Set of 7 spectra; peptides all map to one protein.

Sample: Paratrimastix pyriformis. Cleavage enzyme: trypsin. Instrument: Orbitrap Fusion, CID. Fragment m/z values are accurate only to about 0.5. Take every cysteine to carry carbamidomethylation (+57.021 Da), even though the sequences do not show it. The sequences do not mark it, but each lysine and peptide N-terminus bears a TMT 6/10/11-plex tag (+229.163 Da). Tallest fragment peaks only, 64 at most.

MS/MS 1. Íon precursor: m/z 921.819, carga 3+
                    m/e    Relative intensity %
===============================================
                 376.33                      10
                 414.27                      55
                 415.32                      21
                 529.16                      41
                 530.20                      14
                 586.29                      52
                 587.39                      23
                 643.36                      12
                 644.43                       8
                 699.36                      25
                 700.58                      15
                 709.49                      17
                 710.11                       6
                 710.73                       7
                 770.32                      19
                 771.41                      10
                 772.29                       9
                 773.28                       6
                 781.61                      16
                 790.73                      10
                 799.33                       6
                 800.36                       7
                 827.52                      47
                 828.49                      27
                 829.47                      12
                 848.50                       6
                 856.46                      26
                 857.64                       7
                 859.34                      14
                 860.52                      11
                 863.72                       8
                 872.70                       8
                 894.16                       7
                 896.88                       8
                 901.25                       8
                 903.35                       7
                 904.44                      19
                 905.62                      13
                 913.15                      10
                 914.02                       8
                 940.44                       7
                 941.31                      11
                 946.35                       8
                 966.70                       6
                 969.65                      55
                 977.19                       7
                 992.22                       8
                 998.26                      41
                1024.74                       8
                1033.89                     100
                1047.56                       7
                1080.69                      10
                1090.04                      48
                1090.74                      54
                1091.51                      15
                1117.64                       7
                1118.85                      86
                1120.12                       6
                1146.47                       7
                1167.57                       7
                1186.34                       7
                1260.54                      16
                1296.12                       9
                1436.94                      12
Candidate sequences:
  ATGALSESTSSTLSGMLLGAIGDPAAR (0.99)
Peak identities: [(414.27, "y4"), (529.16, "y5"), (586.29, "y6"), (699.36, "y7"), (770.32, "y8"), (827.52, "y9"), (940.44, "y10"), (1117.64, "y23^2"), (643.36, "b5"), (859.34, "b7"), (946.35, "b8"), (1047.56, "b9"), (790.73, "b15^2"), (1090.04, "b21^2"), (1167.57, "y12-NH3"), (709.49, "b13-H2O^2"), (781.61, "b15-H2O^2"), (903.35, "b17-H2O^2"), (1080.69, "b21-H2O^2"), (415.32, "y4 isotope"), (587.39, "y6 isotope"), (771.41, "y8 isotope"), (828.49, "y9 isotope")]

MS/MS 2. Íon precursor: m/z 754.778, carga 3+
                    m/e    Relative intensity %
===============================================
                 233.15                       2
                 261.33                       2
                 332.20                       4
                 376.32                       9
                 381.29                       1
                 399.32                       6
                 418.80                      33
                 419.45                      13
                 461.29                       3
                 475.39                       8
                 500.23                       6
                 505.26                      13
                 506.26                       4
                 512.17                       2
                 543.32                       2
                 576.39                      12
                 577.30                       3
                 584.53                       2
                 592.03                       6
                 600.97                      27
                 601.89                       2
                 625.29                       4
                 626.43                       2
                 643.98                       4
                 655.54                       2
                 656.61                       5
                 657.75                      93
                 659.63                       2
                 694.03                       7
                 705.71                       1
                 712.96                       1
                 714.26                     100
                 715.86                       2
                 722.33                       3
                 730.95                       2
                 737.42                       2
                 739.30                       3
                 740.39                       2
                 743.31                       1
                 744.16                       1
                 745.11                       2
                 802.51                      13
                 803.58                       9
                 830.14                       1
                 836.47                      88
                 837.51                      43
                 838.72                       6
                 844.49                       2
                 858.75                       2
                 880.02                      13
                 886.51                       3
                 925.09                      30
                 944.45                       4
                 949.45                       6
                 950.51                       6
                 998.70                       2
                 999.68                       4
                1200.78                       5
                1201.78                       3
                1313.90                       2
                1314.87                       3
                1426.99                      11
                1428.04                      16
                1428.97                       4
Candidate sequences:
  LLQAFPVSDLLPYAEK (0.99)
Peak identities: [(376.32, "y1"), (505.26, "y2"), (576.39, "y3"), (739.30, "y4"), (836.47, "y5"), (418.80, "y5^2"), (949.45, "y6"), (475.39, "y6^2"), (655.54, "b4"), (802.51, "b5"), (543.32, "b8^2"), (1200.78, "b9"), (600.97, "b9^2"), (1313.90, "b10"), (657.75, "b10^2"), (1426.99, "b11"), (714.26, "b11^2"), (592.03, "b9-H2O^2"), (506.26, "y2 isotope"), (577.30, "y3 isotope"), (803.58, "b5 isotope"), (837.51, "y5 isotope"), (1201.78, "b9 isotope")]

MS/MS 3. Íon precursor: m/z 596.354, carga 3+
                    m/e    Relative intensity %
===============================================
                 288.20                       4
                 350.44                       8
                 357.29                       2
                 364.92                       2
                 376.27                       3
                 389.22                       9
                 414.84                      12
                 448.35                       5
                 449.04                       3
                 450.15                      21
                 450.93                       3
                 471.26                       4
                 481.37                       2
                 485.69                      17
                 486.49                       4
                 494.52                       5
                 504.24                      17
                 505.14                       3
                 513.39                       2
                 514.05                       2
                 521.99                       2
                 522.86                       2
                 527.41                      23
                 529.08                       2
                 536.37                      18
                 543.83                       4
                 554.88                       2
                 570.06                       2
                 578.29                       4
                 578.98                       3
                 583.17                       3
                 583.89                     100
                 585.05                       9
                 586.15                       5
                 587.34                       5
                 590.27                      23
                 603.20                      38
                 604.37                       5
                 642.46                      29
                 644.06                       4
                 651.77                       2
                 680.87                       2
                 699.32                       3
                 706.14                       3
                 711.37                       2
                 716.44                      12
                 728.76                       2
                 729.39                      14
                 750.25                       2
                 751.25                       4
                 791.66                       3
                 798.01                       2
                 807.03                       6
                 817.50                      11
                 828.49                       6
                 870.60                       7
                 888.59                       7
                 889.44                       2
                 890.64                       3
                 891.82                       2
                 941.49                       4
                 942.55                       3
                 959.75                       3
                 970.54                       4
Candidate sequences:
  GILTDVAATLVDTLR (0.99)
Peak identities: [(288.20, "y2"), (389.22, "y3"), (504.24, "y4"), (603.20, "y5"), (716.44, "y6"), (817.50, "y7"), (888.59, "y8"), (513.39, "b3"), (729.39, "b5"), (828.49, "b6"), (414.84, "b6^2"), (450.15, "b7^2"), (970.54, "b8"), (485.69, "b8^2"), (536.37, "b9^2"), (642.46, "b11^2"), (807.03, "b14^2"), (527.41, "b9-H2O^2"), (583.89, "b10-H2O^2"), (590.27, "precursor-H2O^3"), (505.14, "y4 isotope"), (604.37, "y5 isotope"), (889.44, "y8 isotope")]

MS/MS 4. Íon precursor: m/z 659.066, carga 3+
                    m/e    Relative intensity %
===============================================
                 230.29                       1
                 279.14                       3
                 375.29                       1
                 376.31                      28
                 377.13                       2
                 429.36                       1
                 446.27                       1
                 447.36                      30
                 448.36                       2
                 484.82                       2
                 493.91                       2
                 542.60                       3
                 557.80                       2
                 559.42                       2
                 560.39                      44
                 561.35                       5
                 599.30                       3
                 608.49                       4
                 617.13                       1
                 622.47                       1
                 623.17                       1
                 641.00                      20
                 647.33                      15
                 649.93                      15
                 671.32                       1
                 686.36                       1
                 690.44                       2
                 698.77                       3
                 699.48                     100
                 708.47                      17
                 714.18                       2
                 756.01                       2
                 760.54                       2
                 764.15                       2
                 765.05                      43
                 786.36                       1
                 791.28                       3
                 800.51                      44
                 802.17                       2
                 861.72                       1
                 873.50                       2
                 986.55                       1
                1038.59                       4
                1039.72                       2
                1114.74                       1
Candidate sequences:
  SQLLDSLQTTVLAK (0.99)
Peak identities: [(376.31, "y1"), (447.36, "y2"), (560.39, "y3"), (760.54, "y5"), (608.49, "b9^2"), (708.47, "b11^2"), (765.05, "b12^2"), (800.51, "b13^2"), (484.82, "b7-H2O^2"), (599.30, "b9-H2O^2"), (649.93, "b10-H2O^2"), (699.48, "b11-H2O^2"), (756.01, "b12-H2O^2"), (377.13, "y1 isotope"), (448.36, "y2 isotope"), (561.35, "y3 isotope")]

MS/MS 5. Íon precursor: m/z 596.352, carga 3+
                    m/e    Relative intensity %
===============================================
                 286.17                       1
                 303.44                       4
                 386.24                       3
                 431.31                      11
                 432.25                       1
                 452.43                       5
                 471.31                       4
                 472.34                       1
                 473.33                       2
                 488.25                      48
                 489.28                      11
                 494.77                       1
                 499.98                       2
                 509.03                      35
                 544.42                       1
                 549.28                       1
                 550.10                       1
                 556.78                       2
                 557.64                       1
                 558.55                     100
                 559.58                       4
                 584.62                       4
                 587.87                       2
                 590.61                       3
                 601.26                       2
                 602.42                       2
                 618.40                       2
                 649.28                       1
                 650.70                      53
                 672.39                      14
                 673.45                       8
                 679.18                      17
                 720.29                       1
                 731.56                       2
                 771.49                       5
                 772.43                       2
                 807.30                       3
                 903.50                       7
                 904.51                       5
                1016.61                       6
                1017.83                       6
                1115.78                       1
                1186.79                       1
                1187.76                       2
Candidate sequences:
  FAGLLDGLVALGQQR (0.99)
Peak identities: [(431.31, "y3"), (488.25, "y4"), (672.39, "y6"), (771.49, "y7"), (386.24, "y7^2"), (618.40, "b4"), (903.50, "b7"), (452.43, "b7^2"), (1016.61, "b8"), (509.03, "b8^2"), (558.55, "b9^2"), (650.70, "b11^2"), (679.18, "b12^2"), (590.61, "precursor-H2O^3"), (432.25, "y3 isotope"), (489.28, "y4 isotope"), (673.45, "y6 isotope"), (772.43, "y7 isotope"), (904.51, "b7 isotope")]

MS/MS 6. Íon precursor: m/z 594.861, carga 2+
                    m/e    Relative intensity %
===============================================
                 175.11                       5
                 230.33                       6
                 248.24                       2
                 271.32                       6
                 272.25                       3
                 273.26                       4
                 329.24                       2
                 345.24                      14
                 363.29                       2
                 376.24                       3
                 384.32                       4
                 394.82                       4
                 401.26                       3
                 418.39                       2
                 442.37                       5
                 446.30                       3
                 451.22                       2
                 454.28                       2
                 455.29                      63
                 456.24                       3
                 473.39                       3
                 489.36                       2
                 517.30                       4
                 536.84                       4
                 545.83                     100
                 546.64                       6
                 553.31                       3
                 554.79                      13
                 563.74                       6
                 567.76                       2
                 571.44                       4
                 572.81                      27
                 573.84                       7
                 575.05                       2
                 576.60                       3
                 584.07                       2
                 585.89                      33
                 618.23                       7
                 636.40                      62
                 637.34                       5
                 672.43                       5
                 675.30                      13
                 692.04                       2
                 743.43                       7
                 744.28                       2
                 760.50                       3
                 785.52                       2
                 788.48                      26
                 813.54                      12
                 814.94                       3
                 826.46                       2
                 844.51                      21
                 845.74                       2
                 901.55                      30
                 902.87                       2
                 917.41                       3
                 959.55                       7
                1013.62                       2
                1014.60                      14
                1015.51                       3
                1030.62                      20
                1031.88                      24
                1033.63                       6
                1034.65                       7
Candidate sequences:
  DTATGLLLR (0.99)
Peak identities: [(175.11, "y1"), (401.26, "y3"), (571.44, "y5"), (672.43, "y6"), (743.43, "y7"), (844.51, "y8"), (345.24, "b1"), (446.30, "b2"), (517.30, "b3"), (618.23, "b4"), (675.30, "b5"), (788.48, "b6"), (901.55, "b7"), (1014.60, "b8"), (384.32, "y3-NH3"), (826.46, "y8-H2O"), (418.39, "a2"), (585.89, "precursor-H2O^2"), (744.28, "y7 isotope"), (1015.51, "b8 isotope")]

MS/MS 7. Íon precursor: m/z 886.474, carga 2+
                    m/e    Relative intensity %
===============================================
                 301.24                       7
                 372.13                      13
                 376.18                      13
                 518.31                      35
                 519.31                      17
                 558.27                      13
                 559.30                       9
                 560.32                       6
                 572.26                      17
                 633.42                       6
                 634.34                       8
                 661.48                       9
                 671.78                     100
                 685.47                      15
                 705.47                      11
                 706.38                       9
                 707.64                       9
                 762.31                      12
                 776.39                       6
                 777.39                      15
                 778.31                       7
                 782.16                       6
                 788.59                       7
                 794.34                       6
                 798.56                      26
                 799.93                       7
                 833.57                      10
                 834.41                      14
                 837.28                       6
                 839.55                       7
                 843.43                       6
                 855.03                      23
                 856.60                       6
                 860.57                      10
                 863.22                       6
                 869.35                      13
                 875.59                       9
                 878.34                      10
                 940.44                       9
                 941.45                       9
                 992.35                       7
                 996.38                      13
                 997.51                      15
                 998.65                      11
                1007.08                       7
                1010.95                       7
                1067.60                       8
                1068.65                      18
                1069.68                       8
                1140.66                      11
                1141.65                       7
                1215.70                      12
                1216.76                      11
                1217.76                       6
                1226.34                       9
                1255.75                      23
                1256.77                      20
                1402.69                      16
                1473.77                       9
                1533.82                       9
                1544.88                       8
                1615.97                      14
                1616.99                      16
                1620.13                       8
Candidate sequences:
  AAWFAYAEDAAK (0.99)
Peak identities: [(376.18, "y1"), (518.31, "y3"), (633.42, "y4"), (762.31, "y5"), (996.38, "y7"), (1067.60, "y8"), (301.24, "b1"), (372.13, "b2"), (558.27, "b3"), (776.39, "b5"), (992.35, "b7-H2O")]

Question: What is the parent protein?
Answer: DNA double-strand break repair Rad50 ATPase (PAPYR_5885, A0ABQ8UKV2).